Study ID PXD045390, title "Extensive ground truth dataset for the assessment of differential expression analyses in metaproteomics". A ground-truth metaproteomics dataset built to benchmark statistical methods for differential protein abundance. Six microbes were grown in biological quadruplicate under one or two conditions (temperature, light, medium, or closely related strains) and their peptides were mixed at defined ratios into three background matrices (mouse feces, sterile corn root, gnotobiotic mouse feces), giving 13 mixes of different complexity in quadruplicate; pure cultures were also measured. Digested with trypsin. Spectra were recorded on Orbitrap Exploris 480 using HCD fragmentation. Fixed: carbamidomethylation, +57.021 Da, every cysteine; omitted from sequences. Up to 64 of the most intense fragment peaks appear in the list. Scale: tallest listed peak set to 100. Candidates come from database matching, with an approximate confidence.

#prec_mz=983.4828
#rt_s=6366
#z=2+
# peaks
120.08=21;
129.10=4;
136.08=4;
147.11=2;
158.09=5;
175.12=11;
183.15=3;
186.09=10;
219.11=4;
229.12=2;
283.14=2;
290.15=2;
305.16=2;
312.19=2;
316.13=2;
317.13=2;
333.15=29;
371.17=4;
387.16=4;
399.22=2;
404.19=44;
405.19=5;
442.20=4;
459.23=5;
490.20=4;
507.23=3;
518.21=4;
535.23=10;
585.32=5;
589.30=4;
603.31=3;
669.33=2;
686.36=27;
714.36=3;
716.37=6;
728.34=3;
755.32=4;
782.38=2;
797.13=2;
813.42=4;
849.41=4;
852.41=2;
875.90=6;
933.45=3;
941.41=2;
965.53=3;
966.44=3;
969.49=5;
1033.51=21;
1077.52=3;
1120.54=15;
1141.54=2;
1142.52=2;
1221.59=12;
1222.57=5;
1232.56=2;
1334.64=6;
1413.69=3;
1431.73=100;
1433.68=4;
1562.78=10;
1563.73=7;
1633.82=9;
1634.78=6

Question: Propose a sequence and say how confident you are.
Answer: NAFAMPLTSPSYPPGPYR (very high)

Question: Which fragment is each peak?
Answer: 120.08 is imm(F), 136.08 is imm(Y), 158.09 is a2, 175.12 is y1, 186.09 is b2, 219.11 is AF internal, 305.16 is a3, 312.19 is PLT internal, 316.13 is b3-NH3, 333.15 is b3, 399.22 is PLTS internal, 404.19 is b4, 507.23 is a5, 518.21 is b5-NH3, 535.23 is b5, 686.36 is y6, 716.37 is y13²⁺, 728.34 is b7-NH3, 933.45 is b9, 1033.51 is y9, 1120.54 is y10, 1221.59 is y11, 1431.73 is y13, 1633.82 is y15

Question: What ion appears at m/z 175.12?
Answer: The ion y1 gives the peak at m/z 175.12; it corresponds to the last residue (R), charge 1+.

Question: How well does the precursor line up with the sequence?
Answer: The calculated value is m/z 983.4800, and the resulting error is +2.8 ppm.

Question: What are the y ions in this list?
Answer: y1, y6, y9, y10, y11, y13 and y15.

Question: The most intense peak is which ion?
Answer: At m/z 1431.73 the ion is y13, which denotes the last 13 residues (PLTSPSYPPGPYR), charge 1+.